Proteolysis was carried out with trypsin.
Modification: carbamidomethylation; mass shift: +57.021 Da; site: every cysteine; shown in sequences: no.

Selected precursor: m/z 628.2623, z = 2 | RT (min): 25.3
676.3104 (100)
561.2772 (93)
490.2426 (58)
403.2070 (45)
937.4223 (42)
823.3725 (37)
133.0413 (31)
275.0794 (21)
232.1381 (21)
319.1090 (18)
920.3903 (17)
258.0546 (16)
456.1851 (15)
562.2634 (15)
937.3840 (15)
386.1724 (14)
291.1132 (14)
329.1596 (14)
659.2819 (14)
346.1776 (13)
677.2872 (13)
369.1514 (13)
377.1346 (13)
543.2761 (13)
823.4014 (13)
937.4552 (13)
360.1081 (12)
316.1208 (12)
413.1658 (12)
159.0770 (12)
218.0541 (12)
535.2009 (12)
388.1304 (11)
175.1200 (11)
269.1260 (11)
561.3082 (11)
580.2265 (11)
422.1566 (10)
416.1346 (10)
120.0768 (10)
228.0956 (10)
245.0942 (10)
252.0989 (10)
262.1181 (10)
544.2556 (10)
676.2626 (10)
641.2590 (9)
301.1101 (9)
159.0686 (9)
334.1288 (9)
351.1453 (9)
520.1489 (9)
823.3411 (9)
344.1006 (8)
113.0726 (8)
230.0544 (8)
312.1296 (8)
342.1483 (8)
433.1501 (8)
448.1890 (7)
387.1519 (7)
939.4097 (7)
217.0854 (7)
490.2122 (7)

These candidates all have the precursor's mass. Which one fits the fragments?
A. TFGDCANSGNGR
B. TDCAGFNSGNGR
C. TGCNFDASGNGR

The answer is C.

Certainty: 0.99
Ion assignments: 159.0770: b2, 175.1200: y1, 232.1381: y2, 262.1181: int NF, 291.1132: a3, 319.1090: b3, 329.1596: y3-NH3, 346.1776: y3, 386.1724: y4-NH3, 403.2070: y4, 433.1501: b4, 490.2426: y5, 543.2761: y6-H2O, 544.2556: y6-NH3, 561.2772: y6, 580.2265: b5, 659.2819: y7-NH3, 676.3104: y7, 823.3725: y8, 920.3903: y9-NH3, 937.4223: y9